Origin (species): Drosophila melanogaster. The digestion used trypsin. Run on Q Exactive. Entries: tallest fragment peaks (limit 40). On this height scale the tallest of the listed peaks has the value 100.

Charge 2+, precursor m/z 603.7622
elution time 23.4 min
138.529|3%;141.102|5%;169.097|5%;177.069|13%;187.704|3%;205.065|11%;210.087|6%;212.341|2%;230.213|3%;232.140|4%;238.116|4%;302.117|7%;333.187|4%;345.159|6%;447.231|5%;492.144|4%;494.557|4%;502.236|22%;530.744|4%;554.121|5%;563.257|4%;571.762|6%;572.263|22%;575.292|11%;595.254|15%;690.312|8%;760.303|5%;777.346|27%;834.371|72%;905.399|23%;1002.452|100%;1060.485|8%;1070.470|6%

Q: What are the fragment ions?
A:
m/z 232.140: y2 +GR
m/z 333.187: y3 +T
m/z 447.231: y4 +N
m/z 575.292: y5 +Q
m/z 690.312: y6 +D
m/z 777.346: y7 +S
m/z 834.371: y8 +G
m/z 905.399: y9 +A
m/z 1002.452: y10 +P
m/z 205.065: b2 +M[Oxidation]G
m/z 302.117: b3 +P
m/z 760.303: b8
m/z 177.069: a2
m/z 571.762: prec-CH4SO++
m/z 595.254: prec-NH3++
m/z 141.102: int. PA-CO
m/z 169.097: int. PA

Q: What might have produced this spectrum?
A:
#1 M[Oxidation]GPAGSDQNTGR	99%